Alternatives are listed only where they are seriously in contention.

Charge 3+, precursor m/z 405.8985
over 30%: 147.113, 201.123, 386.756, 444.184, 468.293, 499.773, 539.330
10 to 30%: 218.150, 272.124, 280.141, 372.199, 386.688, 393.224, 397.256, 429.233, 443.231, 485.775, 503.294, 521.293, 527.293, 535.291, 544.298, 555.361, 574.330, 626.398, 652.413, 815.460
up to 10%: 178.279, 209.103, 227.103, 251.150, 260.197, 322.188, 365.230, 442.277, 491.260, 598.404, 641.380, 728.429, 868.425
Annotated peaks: {"201.123": "y2-NH3", "444.184": "b3", "499.773": "b8^2", "386.756": "y7^2", "147.113": "y1", "535.291": "b9^2", "443.231": "b7^2", "218.150": "y2", "386.688": "b6^2", "491.260": "b8-NH3^2", "442.277": "ARTL internal", "868.425": "b7-NH3"}
Peptide call: [Carbamyl]-ERDARTLLAK (fair, 80%)
Measured neutral mass: 1214.674 Da

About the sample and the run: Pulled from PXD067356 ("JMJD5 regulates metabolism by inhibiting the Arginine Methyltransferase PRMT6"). The study covers Homo sapiens and Mus musculus. Cleaved with trypsin. Instrument: Orbitrap Fusion Lumos; fragmentation: HCD.